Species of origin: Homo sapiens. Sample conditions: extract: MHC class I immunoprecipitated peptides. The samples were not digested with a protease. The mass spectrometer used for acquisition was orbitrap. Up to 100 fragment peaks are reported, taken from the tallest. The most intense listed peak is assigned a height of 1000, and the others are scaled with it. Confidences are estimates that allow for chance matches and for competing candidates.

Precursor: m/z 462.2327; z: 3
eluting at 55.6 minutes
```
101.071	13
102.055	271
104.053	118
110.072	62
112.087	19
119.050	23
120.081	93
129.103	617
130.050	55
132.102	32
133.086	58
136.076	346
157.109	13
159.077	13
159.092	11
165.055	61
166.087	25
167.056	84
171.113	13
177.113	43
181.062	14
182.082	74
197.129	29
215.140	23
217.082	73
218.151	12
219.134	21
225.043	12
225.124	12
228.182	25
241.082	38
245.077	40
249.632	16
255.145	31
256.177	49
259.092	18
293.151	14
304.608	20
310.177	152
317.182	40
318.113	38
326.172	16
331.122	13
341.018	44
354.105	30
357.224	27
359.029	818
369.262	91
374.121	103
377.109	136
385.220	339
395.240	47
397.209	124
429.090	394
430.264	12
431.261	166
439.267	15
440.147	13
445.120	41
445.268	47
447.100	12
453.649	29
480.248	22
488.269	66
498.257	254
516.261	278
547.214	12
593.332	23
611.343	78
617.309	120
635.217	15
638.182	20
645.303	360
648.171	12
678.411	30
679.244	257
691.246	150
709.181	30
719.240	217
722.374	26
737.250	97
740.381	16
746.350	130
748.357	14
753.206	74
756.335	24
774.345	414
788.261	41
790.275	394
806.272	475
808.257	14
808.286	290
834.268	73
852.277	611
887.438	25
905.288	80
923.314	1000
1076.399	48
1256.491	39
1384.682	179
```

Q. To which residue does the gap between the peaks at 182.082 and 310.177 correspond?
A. Difference 128.095, in line with lysine (K) (residue mass 128.095).

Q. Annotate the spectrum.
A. y1 +Y 182.082; y2 +K 310.177; y3 +S 397.209; y4 +T 498.257; y4^2 249.632; y5 +L 611.343; y6 +E 740.381; b2 +RV 256.177; b3 +E 385.220; b4 +M 516.261; b5 +E 645.303; b6 +E 774.345; b7 +L 887.438; y2-NH3 293.151; y4-H2O 480.248; y5-H2O 593.332; y6-H2O 722.374; b2-NH3^2 120.081; b6-H2O 756.335; a2 228.182; a3 357.224; a4 488.269; a5 617.309; a6 746.350; parent 1384.682; TSK internal 317.182; LTSK internal 430.264; Imm-E 102.055; Imm-M 104.053; Imm-R-NH3 112.087; Imm-Y 136.076

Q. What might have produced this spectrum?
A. RVEMEELTSKY (99%)